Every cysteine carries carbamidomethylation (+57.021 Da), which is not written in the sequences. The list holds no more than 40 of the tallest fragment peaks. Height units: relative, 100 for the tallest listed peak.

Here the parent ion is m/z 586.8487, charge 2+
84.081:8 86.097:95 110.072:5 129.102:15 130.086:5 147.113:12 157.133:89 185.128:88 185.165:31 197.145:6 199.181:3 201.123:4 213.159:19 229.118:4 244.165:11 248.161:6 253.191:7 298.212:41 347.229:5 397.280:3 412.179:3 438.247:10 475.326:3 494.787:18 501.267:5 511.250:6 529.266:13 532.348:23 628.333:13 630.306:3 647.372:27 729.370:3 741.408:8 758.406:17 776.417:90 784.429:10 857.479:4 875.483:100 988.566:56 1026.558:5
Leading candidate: AIIVEDGKVTK
Confidence: 99%
Other candidates: n/a
Modifications: none | Formula: C52H93N13O17 | Precursor mass error: +1.4 ppm | Backbone bonds with an ion: 9 of 10 | From protein: Thioredoxin domain-containing protein (SMACR_05911, A0A8S9A200) | Species: Sordaria macrospora | Observed mass: 1171.683 Da
Annotation:
y1	147.113
y2	248.161
y3	347.229
y4	475.326
y5	532.348
y6	647.372
y7	776.417
y8	875.483
y8++	438.247
y9	988.566
y9++	494.787
b2	185.128
b3	298.212
b4	397.280
y1-H2O	129.102
y1-NH3	130.086
y7-H2O	758.406
y8-H2O	857.479
a2	157.133
int IV-CO	185.165
int VT	201.123
int IV	213.159
int VE	229.118
imm K-NH3	84.081
imm L/I	86.097

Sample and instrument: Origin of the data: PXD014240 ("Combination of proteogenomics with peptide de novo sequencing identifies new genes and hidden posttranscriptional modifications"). The analysed material came from Sordaria macrospora. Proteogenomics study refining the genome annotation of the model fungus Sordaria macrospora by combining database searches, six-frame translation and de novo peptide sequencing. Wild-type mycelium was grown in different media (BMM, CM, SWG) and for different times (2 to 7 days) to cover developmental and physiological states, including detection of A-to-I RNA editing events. Recorded for this sample: strain: R19027 (wild type); genotype: wild type; genome: PRJNA391581; material: mycelium; time: 7 days; medium: BMM liquid medium; method: trypsin digestion, pH 8. Digestion was done with trypsin.